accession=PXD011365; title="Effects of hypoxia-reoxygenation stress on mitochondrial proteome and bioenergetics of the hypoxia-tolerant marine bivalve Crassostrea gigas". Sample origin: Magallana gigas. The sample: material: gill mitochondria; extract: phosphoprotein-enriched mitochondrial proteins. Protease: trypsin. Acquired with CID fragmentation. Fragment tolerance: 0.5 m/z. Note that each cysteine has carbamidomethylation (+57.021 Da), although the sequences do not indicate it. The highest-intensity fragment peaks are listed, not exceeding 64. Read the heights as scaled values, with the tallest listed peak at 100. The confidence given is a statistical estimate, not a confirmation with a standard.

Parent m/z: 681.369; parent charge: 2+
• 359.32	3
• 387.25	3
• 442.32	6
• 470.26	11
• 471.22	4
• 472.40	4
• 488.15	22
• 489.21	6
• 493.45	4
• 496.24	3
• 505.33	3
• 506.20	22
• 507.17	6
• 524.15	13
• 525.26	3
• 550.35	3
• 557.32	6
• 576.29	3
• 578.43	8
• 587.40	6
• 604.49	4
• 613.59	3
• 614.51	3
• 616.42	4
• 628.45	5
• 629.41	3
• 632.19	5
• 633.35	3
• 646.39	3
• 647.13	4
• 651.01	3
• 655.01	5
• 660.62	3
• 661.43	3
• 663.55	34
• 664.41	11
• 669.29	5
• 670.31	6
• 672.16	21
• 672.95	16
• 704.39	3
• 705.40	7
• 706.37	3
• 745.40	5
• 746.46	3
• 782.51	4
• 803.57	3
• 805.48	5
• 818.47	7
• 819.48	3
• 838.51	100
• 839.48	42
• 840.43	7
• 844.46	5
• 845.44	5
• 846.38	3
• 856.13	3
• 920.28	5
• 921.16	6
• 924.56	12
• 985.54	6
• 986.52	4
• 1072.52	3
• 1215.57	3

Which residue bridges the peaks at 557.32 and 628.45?
The separation is 71.13, consistent with alanine (A) at residue mass 71.04.

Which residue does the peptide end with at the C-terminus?
K (lysine).

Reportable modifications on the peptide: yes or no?
No reportable modification.

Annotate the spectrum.
838.51 [y8] | 839.48 [y8 iso1] | 506.20 [b5-18] | 672.16 [precursor-18^2+] | 524.15 [b5] | 442.32 [y4] | 985.54 [y9] | 507.17 [b5-18 iso1] | 557.32 [y5] | 628.45 [y6] | 805.48 [b8] | 986.52 [y9 iso1] | 496.24 [a5] | 1072.52 [y10] | 525.26 [b5 iso1] | 1215.57 [b12]

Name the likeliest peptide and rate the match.
STTSFPIADPVVK
Assignment confidence: 0.99
Lower-ranked matches: n/a